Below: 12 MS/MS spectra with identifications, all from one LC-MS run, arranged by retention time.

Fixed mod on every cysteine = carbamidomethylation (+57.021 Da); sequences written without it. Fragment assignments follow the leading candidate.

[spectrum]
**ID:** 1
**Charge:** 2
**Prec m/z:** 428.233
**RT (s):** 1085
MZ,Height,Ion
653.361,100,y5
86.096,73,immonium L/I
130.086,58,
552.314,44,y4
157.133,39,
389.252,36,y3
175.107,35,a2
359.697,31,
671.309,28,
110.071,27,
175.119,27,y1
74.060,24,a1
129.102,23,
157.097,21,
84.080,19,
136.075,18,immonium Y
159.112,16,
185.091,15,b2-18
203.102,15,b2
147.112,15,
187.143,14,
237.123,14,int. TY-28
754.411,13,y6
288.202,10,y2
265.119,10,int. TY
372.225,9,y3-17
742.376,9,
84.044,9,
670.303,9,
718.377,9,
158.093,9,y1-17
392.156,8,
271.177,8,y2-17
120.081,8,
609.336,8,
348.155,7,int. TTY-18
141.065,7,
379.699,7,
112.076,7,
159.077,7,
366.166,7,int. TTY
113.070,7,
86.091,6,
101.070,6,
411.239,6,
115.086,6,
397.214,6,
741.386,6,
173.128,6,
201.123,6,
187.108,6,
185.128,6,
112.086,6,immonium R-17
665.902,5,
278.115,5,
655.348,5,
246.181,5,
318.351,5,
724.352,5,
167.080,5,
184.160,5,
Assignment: TTTYTIR (almost certain, 99%)

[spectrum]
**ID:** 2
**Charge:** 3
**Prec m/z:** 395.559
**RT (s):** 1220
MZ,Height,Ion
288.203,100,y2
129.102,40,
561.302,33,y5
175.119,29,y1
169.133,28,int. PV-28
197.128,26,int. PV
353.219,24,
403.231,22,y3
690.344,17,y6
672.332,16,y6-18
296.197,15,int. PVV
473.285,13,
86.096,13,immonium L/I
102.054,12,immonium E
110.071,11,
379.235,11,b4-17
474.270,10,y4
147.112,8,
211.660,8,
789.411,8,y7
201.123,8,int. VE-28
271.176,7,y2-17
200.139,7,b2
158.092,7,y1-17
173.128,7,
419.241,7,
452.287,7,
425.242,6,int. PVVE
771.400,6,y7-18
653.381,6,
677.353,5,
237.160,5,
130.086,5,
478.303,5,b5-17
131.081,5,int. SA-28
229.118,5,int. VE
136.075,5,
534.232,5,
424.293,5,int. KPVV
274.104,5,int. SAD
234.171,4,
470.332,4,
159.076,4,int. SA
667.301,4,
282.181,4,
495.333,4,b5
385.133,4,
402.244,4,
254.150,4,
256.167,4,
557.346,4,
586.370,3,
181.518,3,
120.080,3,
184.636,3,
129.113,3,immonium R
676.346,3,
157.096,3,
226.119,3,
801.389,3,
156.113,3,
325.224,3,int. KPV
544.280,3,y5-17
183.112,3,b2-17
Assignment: AKPVVESADLR (highly likely, 95%)

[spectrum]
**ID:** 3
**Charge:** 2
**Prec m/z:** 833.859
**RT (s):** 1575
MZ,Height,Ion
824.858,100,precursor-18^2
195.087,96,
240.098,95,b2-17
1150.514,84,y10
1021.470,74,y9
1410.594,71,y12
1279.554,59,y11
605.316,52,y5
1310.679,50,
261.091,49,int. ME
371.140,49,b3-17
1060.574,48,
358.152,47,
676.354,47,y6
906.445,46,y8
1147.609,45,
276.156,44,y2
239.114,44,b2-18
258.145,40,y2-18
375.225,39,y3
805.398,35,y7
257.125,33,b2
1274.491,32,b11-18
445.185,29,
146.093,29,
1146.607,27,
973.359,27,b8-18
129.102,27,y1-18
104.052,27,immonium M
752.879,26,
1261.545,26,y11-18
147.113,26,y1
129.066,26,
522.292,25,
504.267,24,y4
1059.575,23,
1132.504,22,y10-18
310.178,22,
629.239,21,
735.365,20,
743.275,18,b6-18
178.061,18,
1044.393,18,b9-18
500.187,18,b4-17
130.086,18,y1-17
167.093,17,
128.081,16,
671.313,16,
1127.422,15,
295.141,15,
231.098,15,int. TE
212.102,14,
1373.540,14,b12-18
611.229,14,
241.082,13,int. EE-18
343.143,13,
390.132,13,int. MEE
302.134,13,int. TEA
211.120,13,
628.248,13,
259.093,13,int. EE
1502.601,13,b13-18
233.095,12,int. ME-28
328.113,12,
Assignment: QQMEEDTEATEVEK (almost certain, 99%)

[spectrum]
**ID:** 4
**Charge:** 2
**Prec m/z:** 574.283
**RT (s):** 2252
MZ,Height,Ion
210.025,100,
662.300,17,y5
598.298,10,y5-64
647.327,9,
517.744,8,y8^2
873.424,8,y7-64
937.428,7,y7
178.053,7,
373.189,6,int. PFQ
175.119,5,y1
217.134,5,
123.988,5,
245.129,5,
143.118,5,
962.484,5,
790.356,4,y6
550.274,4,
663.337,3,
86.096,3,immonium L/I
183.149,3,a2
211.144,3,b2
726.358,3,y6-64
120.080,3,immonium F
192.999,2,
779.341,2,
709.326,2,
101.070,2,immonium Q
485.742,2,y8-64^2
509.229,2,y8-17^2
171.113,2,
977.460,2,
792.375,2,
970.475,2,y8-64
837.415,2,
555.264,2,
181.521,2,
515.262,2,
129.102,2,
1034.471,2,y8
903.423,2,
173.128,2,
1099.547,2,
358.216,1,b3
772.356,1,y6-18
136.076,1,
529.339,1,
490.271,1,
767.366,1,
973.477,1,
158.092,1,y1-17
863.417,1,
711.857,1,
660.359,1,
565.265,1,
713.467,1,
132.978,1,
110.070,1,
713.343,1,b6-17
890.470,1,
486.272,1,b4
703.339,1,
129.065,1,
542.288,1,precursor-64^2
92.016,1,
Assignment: LPFQPM[Oxidation]QDR (almost certain, 99%)

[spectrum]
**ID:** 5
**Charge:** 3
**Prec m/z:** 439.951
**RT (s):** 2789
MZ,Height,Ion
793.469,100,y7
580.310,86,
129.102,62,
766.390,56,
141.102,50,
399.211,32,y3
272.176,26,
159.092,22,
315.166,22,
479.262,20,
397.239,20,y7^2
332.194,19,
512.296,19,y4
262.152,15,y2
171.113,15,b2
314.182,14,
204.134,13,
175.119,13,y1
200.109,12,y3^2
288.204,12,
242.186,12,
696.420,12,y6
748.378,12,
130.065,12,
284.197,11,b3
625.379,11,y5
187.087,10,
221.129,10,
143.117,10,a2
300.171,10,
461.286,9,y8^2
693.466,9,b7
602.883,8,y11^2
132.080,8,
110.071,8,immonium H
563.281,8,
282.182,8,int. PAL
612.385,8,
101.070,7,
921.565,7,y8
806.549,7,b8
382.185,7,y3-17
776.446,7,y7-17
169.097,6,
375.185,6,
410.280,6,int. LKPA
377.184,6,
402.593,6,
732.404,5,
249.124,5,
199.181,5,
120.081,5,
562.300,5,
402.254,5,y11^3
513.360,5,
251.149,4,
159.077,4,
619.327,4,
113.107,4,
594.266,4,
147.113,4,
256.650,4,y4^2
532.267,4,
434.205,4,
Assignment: LGLLKPALIHSR (almost certain, 99%)
Likely also present: IWTFQGK [z=2] - 147.11 (y1) | 204.13 (y2) | 300.17 (b2) | 332.19 (y3) | 479.26 (y4) | 580.31 (y5) | 766.39 (y6)

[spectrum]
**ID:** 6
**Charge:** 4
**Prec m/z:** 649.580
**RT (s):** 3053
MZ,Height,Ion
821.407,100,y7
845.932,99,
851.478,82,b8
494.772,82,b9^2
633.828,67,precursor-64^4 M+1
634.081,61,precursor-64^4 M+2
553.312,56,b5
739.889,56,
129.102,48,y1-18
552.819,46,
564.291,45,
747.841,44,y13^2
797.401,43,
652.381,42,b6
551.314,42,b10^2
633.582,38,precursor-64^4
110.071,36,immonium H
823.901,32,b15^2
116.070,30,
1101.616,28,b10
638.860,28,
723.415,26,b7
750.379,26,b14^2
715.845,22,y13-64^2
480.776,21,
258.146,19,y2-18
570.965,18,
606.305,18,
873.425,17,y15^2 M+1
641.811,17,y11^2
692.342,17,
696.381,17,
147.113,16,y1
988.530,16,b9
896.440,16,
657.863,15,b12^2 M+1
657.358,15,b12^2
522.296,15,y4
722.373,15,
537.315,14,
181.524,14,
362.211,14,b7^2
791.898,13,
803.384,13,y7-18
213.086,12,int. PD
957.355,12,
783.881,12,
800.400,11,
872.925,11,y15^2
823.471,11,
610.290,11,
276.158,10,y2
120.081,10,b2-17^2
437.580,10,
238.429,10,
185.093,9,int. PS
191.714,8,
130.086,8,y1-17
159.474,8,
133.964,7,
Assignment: RVPAEVAQHLPDEGM[Oxidation]KPSDFVEK (almost certain, 99%)

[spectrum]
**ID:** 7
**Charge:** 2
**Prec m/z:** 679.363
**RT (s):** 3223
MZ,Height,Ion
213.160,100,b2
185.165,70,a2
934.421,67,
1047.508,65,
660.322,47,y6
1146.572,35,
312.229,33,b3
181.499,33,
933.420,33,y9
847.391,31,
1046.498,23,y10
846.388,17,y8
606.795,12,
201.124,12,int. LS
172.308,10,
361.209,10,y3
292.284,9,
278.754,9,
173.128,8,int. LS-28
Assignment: VLVLSGEPSDVDK (almost certain, 99%)

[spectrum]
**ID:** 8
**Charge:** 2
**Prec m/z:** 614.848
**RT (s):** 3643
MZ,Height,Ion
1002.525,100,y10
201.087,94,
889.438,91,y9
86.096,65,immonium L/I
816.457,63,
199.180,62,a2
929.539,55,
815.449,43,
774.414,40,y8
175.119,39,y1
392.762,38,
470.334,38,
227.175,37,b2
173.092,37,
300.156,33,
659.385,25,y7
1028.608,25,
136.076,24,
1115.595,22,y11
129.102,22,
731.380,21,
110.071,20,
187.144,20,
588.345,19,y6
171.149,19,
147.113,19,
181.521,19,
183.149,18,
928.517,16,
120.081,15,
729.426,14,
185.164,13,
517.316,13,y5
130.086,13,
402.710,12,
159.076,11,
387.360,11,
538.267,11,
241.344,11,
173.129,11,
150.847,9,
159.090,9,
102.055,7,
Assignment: ILIDDAATVAAR (almost certain, 99%)

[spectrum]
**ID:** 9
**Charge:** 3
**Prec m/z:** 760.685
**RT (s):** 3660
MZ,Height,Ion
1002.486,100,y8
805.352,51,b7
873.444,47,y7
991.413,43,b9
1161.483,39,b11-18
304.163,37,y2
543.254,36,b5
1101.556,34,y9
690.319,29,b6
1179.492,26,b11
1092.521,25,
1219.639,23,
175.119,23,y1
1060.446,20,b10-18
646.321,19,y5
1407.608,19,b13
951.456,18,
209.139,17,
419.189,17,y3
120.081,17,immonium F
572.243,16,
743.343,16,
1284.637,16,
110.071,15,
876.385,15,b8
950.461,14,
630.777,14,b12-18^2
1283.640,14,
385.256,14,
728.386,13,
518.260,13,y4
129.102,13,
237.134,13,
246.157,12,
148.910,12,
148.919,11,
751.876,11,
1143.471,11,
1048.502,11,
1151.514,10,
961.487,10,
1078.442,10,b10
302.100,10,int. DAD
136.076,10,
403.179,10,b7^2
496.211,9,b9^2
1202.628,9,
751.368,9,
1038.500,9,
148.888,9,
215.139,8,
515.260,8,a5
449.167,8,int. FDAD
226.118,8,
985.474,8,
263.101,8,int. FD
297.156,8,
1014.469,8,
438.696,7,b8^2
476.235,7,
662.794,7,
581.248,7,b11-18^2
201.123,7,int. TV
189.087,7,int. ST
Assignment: REDAAFDADSTVELNQVDER (almost certain, 99%)

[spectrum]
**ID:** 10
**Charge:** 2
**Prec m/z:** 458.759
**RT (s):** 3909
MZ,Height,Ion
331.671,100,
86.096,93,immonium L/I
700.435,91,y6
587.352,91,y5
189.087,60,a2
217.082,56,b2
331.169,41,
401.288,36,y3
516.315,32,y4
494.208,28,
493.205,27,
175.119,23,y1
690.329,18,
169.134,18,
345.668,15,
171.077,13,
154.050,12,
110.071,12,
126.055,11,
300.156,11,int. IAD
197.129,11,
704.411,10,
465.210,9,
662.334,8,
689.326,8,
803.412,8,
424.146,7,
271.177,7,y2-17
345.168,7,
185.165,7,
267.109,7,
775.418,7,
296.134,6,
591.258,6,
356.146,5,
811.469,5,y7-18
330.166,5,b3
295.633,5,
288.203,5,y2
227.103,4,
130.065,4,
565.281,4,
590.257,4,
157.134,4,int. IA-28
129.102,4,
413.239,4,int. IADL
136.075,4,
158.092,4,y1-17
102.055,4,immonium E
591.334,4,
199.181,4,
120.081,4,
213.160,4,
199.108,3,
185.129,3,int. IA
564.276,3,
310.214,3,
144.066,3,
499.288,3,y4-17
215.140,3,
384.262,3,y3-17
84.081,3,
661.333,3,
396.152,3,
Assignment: SEIADLLR (almost certain, 99%)

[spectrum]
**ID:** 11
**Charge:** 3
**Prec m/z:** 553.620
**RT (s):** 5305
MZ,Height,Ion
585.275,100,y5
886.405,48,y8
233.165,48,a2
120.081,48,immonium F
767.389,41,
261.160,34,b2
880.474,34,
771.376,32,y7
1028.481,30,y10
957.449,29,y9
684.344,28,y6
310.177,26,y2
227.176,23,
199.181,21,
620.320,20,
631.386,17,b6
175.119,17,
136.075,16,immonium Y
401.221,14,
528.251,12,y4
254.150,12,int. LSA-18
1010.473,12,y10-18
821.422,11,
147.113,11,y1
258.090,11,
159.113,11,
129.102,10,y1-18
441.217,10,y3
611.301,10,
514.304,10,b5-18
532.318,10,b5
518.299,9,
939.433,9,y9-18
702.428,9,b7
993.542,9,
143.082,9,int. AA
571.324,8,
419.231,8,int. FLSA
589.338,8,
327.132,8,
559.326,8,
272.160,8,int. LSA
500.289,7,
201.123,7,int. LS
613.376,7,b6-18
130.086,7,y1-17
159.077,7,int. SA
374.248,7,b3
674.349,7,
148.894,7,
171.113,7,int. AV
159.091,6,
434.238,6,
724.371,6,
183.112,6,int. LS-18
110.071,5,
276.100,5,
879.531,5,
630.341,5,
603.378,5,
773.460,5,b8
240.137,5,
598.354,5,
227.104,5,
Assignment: LFLSAVAADSVGSMYK (almost certain, 99%)

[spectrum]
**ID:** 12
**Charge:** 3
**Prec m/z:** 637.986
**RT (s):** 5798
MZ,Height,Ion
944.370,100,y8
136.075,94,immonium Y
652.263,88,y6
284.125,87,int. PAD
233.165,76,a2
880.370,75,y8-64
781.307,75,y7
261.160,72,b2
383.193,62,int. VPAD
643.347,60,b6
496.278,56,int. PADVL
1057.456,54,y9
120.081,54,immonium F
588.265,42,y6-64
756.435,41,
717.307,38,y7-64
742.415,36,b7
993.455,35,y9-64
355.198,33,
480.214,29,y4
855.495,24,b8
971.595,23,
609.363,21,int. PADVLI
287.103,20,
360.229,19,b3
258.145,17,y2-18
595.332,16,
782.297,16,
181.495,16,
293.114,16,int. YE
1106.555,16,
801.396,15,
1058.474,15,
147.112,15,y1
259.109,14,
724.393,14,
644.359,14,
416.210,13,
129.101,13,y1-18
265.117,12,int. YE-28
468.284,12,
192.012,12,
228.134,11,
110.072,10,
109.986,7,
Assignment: FLVPADVLIYEGDGM[Oxidation]EK (almost certain, 99%)

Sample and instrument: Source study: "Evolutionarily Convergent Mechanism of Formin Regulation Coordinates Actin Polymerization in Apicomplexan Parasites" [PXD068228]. Source species: Toxoplasma gondii ME49. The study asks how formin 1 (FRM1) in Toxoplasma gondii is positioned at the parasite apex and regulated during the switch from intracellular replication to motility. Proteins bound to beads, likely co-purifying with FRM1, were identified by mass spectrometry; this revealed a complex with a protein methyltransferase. Bead-bound proteins boiled in reducing buffer, partly separated on 12% Bis-Tris gel, Coomassie-stained, excised, reduced, alkylated, trypsin-digested in gel; 2 h C18 nanoLC on Orbitrap Eclipse, data-dependent HCD MS2. The sample: strain: ME49; extract: in-gel tryptic digest. Enzymatic digestion was performed using trypsin. Measurements were performed with Orbitrap Eclipse as the instrument.